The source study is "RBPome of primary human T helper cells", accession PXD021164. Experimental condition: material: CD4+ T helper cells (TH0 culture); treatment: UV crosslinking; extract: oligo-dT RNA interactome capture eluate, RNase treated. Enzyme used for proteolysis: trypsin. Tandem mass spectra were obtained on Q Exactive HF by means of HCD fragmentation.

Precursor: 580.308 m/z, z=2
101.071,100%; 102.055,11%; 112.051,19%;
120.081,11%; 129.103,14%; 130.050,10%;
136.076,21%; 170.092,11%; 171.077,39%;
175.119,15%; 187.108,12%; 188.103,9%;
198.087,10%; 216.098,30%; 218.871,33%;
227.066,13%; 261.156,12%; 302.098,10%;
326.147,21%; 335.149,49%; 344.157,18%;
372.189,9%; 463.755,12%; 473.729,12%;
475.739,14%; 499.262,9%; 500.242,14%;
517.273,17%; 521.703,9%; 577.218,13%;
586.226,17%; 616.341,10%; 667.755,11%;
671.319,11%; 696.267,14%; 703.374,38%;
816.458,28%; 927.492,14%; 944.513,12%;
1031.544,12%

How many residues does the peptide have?
Length: 10 residues.

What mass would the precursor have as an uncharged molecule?
1158.601 Da, calculated as (m/z − 1.00728) × 2.

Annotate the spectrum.
261.156 y2+ +NK
517.273 y4+ +QQ
616.341 y5+ +V
703.374 y6+ +S
816.458 y7+ +L
944.513 y8+ +Q
1031.544 y9+ +S
216.098 b2+ +(cam)-AS
344.157 b3+ +Q
129.103 y1-H2O+
372.189 y3-NH3+
499.262 y4-H2O+
500.242 y4-NH3+
927.492 y8-NH3+
463.755 y8-H2O++
198.087 b2-H2O+
326.147 b3-H2O+
101.071 a1+
188.103 a2+
187.108 internal-SV

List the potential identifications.
(cam)-ASQLSVQQNK (fairly confident)

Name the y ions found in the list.
y2, y4, y5, y6, y7, y8 and y9.

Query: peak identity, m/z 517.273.
m/z 517.273 is labelled y4+, which refers to the last 4 residues (QQNK), charge 1+.

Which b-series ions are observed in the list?
b2 and b3.

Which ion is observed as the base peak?
The peak at m/z 101.071 comes from a1+, that is, the first residue (A), charge 1+, minus CO.